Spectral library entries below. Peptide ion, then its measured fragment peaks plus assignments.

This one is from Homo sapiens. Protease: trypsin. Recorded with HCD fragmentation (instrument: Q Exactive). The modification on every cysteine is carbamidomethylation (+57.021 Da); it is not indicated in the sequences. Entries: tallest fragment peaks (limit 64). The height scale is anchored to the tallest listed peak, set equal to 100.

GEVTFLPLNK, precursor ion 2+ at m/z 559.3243
* 84.05	10 <imm. E-H2O>
* 84.08	13 <imm. K-NH3>
* 86.10	100 <imm. L/I>
* 101.07	6
* 102.06	7 <imm. E>
* 104.05	4
* 110.07	9
* 120.08	38 <imm. F>
* 129.10	16 <y(1)-H2O>
* 130.09	7 <y(1)-NH3>
* 136.08	24
* 141.07	5
* 143.12	4
* 147.11	14 <y(1)>
* 159.08	11 <a(2)>
* 171.11	5
* 173.13	12 <int. VT-CO>
* 175.12	7
* 181.10	3
* 183.11	4 <int. VT-H2O>
* 185.17	18
* 186.09	3
* 187.07	27 <b(2)>
* 201.13	14 <int. VT>
* 209.09	5
* 213.16	7
* 215.14	4
* 221.13	4 <int. TF-CO>
* 228.14	4 <int. LN>
* 229.12	5 <int. EV>
* 233.17	31
* 234.15	7
* 235.15	5
* 249.12	4 <int. TF>
* 261.16	21 <y(2)>
* 280.17	3
* 286.14	6 <b(3)>
* 325.19	5 <int. PLN>
* 330.18	4
* 369.18	4 <b(4)-H2O>
* 441.24	4
* 443.24	4
* 457.09	3
* 461.22	7
* 471.30	35 <y(4)>
* 512.28	4
* 547.31	7
* 548.31	4
* 584.39	11 <y(5)>
* 620.34	3
* 646.38	6
* 677.36	7
* 696.44	4
* 731.45	12 <y(6)>
* 733.88	4
* 781.44	4
* 787.48	6
* 809.46	3
* 832.50	16 <y(7)>
* 833.47	4
* 858.51	18
* 931.55	5 <y(8)>
* 1009.56	4
* 1138.59	3
Posterior probability: 99%